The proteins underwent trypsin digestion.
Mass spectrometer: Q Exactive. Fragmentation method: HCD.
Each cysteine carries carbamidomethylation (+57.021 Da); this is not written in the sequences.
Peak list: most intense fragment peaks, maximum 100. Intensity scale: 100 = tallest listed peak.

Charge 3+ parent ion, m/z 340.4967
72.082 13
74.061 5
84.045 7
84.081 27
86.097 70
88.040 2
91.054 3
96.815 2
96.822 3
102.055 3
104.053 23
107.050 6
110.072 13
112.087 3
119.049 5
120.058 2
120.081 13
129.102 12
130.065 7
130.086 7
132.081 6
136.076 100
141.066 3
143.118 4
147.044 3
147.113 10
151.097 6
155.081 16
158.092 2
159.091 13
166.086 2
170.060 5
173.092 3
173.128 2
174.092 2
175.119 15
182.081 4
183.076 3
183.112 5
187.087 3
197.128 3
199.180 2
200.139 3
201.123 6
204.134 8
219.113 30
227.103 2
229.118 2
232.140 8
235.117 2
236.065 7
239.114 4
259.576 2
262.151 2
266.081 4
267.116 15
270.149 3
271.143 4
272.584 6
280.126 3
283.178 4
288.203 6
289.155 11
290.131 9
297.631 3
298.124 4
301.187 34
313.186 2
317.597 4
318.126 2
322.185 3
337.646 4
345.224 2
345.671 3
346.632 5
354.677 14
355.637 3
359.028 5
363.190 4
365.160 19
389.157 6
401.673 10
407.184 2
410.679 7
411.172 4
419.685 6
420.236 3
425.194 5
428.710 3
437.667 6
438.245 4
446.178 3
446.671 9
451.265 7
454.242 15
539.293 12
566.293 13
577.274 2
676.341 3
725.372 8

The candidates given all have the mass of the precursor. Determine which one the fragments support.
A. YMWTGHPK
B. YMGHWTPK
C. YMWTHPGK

Best fit: C

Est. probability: 0.99
Matched peaks:
74.061  y1++
84.081  immonium K-NH3
104.053  immonium M
110.072  immonium H
129.102  y1-H2O
130.086  y1-NH3
136.076  immonium Y
147.113  y1
151.097  y3++
159.091  immonium W
204.134  y2
267.116  a2
270.149  y5++
283.178  y3-H2O
301.187  y3
354.677  y6-NH3++
363.190  y6++
407.184  internal-WTH-H2O
420.236  y4-H2O
425.194  internal-WTH
428.710  y7++
438.245  y4
539.293  y5
725.372  y6